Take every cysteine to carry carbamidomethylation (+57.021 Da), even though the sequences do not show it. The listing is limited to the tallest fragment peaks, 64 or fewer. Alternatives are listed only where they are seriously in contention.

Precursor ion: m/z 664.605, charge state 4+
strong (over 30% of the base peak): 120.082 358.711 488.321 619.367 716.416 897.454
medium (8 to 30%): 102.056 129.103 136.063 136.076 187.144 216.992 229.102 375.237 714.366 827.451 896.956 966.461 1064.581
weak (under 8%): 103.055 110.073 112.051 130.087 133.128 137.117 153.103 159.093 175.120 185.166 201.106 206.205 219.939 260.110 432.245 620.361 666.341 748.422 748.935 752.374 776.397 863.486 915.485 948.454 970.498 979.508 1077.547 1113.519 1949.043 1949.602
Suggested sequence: LKDEDLLPSKYFEVDFPMIVTR
Chance of being right: 90%
Competing matches: none close
Modifications: none
Molecular formula: C123H191N27O36S
Source protein: Leucine carboxyl methyltransferase 1 (LCMT1, Q9UIC8)
Position in protein: 108-129
Taxon: Homo sapiens
Measured neutral mass: 2654.391 Da
Order taken from the database: L1-L6, P8-D15, V20-T21
Peak labels:
- 102.056: Imm-E
- 120.082: Imm-F
- 136.076: Imm-Y
- 175.120: y1
- 201.106: internal-PM-CO
- 229.102: internal-PM
- 358.711: y6(2+)
- 375.237: y3
- 432.245: y7(2+)
- 488.321: y4
- 619.367: y5
- 714.366: b6
- 716.416: y6
- 827.451: b7
- 863.486: y7
- 896.956: b15(2+)
- 897.454: b15(2+) 13C
- 970.498: b16(2+)

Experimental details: The sample was sourced from Homo sapiens. Recorded for this sample: extract: whole proteome; method: triplex SILAC (light/medium/heavy), basic reversed-phase fractionation, Q Exactive; silac mix: light DMSO, medium lenalidomide 1 uM, heavy lenalidomide 10 uM; fraction: A. Digest: trypsin. Fragmentation was done with HCD.